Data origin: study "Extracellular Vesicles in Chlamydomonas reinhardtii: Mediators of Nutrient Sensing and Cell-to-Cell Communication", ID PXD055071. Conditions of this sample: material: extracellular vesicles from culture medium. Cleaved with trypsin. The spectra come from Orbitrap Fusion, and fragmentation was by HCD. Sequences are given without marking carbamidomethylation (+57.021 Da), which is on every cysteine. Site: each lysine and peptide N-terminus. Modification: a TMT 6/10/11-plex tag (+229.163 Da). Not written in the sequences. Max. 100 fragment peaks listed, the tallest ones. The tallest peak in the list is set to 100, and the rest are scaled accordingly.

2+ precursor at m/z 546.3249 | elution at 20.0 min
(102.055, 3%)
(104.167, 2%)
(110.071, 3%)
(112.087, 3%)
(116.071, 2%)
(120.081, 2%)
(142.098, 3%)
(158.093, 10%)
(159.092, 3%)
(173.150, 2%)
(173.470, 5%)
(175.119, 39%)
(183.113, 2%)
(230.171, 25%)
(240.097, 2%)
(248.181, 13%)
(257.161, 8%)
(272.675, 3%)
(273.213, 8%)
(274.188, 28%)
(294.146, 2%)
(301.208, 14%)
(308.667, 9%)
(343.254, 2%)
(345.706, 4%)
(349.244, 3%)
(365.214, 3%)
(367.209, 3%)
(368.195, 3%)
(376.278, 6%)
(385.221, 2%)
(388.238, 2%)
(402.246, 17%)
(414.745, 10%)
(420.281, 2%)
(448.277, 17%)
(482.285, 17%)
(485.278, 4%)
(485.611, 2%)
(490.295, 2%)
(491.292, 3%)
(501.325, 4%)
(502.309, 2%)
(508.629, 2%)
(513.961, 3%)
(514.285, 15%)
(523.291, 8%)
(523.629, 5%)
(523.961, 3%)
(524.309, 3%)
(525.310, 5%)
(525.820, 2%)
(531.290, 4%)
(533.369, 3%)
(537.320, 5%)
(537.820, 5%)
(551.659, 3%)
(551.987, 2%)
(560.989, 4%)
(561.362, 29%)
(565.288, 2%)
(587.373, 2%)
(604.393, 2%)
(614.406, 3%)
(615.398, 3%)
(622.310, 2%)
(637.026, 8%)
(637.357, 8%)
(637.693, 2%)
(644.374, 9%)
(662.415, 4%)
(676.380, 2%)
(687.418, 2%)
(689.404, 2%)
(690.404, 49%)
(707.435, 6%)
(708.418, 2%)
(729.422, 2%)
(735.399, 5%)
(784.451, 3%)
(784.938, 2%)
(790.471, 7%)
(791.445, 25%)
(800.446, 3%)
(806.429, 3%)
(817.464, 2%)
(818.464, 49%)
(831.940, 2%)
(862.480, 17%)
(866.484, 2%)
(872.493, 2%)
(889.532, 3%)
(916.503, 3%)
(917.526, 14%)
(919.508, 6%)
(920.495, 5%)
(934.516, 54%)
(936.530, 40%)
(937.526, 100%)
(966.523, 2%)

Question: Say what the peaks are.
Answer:
m/z 175.12: y1
m/z 274.19: y2
m/z 402.25: y3
m/z 531.29: y4
m/z 644.37: y5
m/z 791.45: y6
m/z 301.21: b1
m/z 448.28: b2
m/z 561.36: b3
m/z 690.40: b4
m/z 818.46: b5
m/z 917.53: b6
m/z 158.09: y1-NH3
m/z 257.16: y2-NH3
m/z 385.22: y3-NH3
m/z 800.45: b5-H2O
m/z 273.21: a1
m/z 420.28: a2
m/z 533.37: a3
m/z 790.47: a5
m/z 889.53: a6
m/z 537.32: prec-H2O²⁺
m/z 102.06: immonium E
m/z 112.09: immonium R-NH3
m/z 120.08: immonium F
m/z 230.17: tag ion
m/z 537.82: prec-H2O²⁺ M+1

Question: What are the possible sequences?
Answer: AFLEQVR
Probability correct: 99%
Alternative assignments: none

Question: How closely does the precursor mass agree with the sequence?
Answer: Using the theoretical m/z of 546.3242, one obtains an error of +1.3 ppm.

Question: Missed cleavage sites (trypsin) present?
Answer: Zero.

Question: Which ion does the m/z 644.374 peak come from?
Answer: The peak at m/z 644.374 is assigned to y5, which represents the last 5 residues (LEQVR), charge 1+.

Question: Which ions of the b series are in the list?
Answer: b1, b2, b3, b4, b5 and b6.